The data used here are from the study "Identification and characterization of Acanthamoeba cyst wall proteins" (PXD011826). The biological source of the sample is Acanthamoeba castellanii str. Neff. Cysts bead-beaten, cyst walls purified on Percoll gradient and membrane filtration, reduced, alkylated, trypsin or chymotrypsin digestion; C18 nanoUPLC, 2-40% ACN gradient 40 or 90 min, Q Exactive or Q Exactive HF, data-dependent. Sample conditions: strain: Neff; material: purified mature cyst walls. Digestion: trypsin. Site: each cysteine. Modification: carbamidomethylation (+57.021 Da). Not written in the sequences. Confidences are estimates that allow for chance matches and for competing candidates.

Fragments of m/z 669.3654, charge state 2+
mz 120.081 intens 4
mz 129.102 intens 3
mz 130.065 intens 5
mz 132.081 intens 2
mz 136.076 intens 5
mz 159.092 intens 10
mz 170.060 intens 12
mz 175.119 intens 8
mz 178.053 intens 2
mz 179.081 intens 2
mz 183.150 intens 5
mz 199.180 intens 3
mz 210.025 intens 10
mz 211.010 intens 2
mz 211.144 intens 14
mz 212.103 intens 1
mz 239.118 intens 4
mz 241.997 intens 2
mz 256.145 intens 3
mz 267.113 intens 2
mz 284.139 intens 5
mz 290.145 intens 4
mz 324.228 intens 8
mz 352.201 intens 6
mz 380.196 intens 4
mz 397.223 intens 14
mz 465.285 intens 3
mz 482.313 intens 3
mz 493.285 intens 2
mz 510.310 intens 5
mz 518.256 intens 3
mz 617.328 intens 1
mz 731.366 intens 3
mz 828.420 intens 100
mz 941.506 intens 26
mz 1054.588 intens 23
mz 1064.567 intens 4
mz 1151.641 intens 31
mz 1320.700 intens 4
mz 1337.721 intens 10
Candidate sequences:
#1 WPLLPNVVEDR - almost certain
Modifications: none
Theoretical neutral mass: 1336.7139 Da
Error: +1.7 ppm
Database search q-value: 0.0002
Protein match: DJ1/PfpI superfamily protein (ACA1_132860, L8GVK7)
Observed mass: 1336.716 Da
Order not fixed by the main ion series: V8-E9
What each peak is: {"159.092": "imm. W", "175.119": "y1", "183.150": "internal PL-CO", "211.144": "internal PL", "212.103": "internal PN", "256.145": "a2", "284.139": "b2", "290.145": "y2", "324.228": "internal PLL", "397.223": "b3", "482.313": "a4", "510.310": "b4", "518.256": "y4", "617.328": "y5", "731.366": "y6", "828.420": "y7", "941.506": "y8", "1054.588": "y9", "1151.641": "y10", "1337.721": "prec"}